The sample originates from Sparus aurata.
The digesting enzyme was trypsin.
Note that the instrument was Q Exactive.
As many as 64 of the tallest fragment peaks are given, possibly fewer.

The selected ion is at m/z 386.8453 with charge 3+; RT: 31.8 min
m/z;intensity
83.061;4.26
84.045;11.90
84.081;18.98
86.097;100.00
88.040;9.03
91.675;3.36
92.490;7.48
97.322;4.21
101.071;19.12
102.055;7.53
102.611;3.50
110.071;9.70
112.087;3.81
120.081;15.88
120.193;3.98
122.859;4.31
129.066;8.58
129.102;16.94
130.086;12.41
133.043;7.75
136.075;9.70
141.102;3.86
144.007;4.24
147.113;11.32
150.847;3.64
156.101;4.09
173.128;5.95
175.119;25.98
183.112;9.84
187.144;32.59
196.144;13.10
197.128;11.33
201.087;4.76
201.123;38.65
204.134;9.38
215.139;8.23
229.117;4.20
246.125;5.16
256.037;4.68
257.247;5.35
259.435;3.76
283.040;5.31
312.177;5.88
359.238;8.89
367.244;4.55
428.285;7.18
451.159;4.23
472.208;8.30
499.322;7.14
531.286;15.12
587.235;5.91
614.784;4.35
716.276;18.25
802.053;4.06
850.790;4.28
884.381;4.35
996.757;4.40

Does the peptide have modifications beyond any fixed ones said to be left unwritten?
Yes, this peptide carries carbamidomethylation on C7.

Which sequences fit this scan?
DLTLEDC(cam)HR
Confidence in the match: confident

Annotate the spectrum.
- y1, 175.119
- y2, 312.177
- y3, 472.208
- y4, 587.235
- y5, 716.276
- b2, 229.117
- a1, 88.040
- a2, 201.123
- E-H2O immonium, 84.045
- L/I immonium, 86.097
- E immonium, 102.055
- H immonium, 110.071
- R-NH3 immonium, 112.087
- C(cam) immonium, 133.043

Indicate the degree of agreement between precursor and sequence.
Error +0.5 ppm vs. calculated m/z 386.8451.

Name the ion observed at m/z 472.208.
The peak at m/z 472.208 is assigned to y3, which represents the last 3 residues (CHR), charge 1+.

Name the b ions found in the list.
b2.